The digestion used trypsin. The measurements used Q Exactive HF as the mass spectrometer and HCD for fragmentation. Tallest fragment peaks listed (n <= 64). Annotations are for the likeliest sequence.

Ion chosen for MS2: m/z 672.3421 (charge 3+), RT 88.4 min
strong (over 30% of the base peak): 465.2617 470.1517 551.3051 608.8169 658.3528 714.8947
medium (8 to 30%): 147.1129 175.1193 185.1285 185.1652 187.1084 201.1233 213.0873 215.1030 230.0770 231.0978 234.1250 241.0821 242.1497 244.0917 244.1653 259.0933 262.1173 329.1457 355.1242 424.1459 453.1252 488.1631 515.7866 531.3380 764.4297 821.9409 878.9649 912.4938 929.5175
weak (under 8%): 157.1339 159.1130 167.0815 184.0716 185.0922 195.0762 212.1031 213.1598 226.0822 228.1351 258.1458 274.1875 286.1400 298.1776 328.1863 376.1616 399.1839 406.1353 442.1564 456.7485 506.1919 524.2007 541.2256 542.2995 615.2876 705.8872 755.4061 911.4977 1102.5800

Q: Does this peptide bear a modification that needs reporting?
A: Negative.

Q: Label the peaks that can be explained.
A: 159.1130 -> int(SV-CO); 167.0815 -> int(PS-H2O); 175.1193 -> y(1); 185.0922 -> int(PS); 185.1652 -> int(VI-CO); 187.1084 -> int(SV); 201.1233 -> int(TV); 213.1598 -> int(VI); 215.1030 -> int(DV); 226.0822 -> int(EN-H2O); 230.0770 -> int(ND); 231.0978 -> a(2); 241.0821 -> b(2)-H2O; 244.0917 -> int(EN); 259.0933 -> b(2); 286.1400 -> int(VDA); 328.1863 -> int(DVI); 329.1457 -> int(NDV); 355.1242 -> b(3)-H2O; 456.7485 -> y(8)-NH3++; 465.2617 -> y(8)++; 470.1517 -> b(4)-H2O; 488.1631 -> b(4); 515.7866 -> y(9)++; 531.3380 -> y(4); 542.2995 -> y(10)-H2O++; 551.3051 -> y(10)++; 608.8169 -> y(11)++; 658.3528 -> y(12)++; 705.8872 -> y(13)-H2O++; 714.8947 -> y(13)++; 764.4297 -> y(14)++; 821.9409 -> y(15)++; 878.9649 -> y(16)++; 912.4938 -> y(8)-NH3; 929.5175 -> y(8)

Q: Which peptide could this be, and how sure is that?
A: EENDVIVDATPSVDTVRR, very strong

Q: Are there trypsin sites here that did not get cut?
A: 1 missed: after R17.

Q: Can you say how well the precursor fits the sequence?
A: The calculated m/z is 672.3395, so the error is +3.8 ppm.